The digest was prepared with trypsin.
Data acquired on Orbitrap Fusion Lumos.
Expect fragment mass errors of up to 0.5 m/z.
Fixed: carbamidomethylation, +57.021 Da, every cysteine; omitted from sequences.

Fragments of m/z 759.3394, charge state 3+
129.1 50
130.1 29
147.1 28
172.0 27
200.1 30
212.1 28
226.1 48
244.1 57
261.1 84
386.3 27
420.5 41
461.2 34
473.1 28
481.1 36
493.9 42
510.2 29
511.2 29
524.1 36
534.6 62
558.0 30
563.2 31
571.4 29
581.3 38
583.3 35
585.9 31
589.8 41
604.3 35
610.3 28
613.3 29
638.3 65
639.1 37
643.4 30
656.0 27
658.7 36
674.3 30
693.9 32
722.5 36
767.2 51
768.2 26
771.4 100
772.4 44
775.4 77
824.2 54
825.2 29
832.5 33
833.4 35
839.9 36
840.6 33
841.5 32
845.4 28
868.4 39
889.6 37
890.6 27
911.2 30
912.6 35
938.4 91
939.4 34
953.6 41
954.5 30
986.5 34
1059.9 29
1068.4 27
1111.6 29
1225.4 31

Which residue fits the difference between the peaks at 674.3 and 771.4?
Here the gap is 97.1, a match for proline (P) with its residue mass of 97.1.

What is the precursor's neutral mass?
That works out to 2274.996 Da: (m/z − 1.00728) × 3.

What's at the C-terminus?
Lysine (K)

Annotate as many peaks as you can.
y(1) +K at 147.1 | y(2) +N at 261.1 | y(4) +LV at 473.1 | y(6) +SN at 674.3 | y(7) +P at 771.4 | y(7)^2+ at 386.3 | b(2) +NE at 244.1 | b(4) +HE at 510.2 | b(6) +GA at 638.3 | b(7) +E at 767.2 | b(8) +G at 824.2 | b(10)^2+ +NE at 534.6 | b(12) +SA at 1225.4 | b(12)^2+ at 613.3 | b(16)^2+ at 845.4 | y(1)-H2O at 129.1 | y(9)-H3PO4 at 953.6 | y(11)-H3PO4 at 1111.6 | a(6) at 610.3 | y(8) or b(9) at 938.4 | b(7) iso1 at 768.2 | y(7) iso1 at 772.4 | b(8) iso1 at 825.2 | y(9)-H3PO4 iso1 at 954.5

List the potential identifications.
- NEHEGAEGNESAIS[Phospho]PSNLVNK, probability 85%
- NEHEGAEGNES[Phospho]AISPSNLVNK, probability 15%

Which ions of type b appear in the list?
b2, b4, b6, b7, b8, b10, b12 and b16.

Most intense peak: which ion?
Peak at m/z 771.4, assigned y(7): the last 7 residues (PSNLVNK), charge 1+.